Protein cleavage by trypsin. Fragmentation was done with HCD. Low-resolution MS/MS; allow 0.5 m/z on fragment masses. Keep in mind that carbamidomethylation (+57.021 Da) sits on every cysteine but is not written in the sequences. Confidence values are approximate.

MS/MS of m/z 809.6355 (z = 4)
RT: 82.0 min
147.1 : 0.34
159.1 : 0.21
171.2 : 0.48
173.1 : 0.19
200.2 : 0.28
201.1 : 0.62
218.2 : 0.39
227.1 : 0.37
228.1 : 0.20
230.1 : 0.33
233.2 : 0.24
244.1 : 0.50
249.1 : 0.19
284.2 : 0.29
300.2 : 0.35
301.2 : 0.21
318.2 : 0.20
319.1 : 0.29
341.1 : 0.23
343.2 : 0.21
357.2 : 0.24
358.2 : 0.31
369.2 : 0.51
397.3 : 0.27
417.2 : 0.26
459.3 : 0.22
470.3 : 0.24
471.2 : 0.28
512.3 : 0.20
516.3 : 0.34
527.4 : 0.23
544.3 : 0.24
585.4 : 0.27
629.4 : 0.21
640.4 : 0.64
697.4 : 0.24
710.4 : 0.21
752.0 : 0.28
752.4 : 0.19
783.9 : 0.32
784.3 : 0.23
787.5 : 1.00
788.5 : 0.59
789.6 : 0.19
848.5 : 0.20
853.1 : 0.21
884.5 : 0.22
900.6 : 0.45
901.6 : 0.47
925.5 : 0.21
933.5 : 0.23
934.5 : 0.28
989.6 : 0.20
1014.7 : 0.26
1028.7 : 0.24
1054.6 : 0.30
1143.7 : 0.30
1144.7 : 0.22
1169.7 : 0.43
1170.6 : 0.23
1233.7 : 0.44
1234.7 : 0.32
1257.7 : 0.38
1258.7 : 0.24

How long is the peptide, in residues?
Number of residues: 29.

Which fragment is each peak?
y1 147.1, y2 218.2, y3 319.1, y9 989.6, y11 1233.7, y13²⁺ 710.4, y14²⁺ 783.9, y15²⁺ 848.5, y17²⁺ 933.5, b2 244.1, b3²⁺ 171.2, b4 470.3, b5 527.4, b6 640.4, b7 787.5, b8 900.6, b9 1028.7, b10 1143.7, b11 1257.7, b11²⁺ 629.4, y2-H2O 200.2, b3 or y6²⁺ 341.1, b7 M+1 788.5, b10 M+1 1144.7, y11 M+1 1234.7, b11 M+1 1258.7

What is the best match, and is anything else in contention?
KDPEGLFLQDNIVAEFSVDENGHMCATAK, almost certain

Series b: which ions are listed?
b2, b3, b4, b5, b6, b7, b8, b9, b10 and b11.

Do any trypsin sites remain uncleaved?
Cleavage was missed after K1, for a total of 1.

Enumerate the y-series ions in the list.
y1, y2, y3, y9, y11, y13, y14, y15 and y17.